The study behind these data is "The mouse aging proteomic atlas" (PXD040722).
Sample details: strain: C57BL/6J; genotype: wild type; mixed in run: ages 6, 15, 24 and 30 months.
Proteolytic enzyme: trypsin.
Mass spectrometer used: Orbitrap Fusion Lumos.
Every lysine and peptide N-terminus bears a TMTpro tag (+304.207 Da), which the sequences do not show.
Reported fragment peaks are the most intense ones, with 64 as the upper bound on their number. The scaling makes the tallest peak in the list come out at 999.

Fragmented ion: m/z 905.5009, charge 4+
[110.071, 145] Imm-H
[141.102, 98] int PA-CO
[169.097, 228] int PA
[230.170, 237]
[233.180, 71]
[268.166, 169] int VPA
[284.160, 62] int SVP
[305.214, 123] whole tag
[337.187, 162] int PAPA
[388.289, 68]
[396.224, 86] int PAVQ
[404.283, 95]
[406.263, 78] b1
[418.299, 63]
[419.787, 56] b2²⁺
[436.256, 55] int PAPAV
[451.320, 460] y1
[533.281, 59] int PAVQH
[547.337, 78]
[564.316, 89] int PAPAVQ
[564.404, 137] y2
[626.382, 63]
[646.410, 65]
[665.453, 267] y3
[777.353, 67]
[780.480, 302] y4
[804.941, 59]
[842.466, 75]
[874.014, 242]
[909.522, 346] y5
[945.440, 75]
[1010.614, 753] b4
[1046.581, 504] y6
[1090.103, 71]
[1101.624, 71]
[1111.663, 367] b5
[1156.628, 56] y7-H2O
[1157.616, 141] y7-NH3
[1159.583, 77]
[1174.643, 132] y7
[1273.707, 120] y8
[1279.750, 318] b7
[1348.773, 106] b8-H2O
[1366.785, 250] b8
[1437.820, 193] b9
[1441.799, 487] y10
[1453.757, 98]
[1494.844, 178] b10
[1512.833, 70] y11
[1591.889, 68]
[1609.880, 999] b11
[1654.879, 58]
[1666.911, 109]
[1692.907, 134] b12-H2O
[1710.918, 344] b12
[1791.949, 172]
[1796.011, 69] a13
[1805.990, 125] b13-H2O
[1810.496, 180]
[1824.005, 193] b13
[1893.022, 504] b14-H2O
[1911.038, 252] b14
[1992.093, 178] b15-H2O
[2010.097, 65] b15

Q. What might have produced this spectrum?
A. TKGDTPASAGDTLSVPAPAVQHEDTIK
Posterior probability: 0.99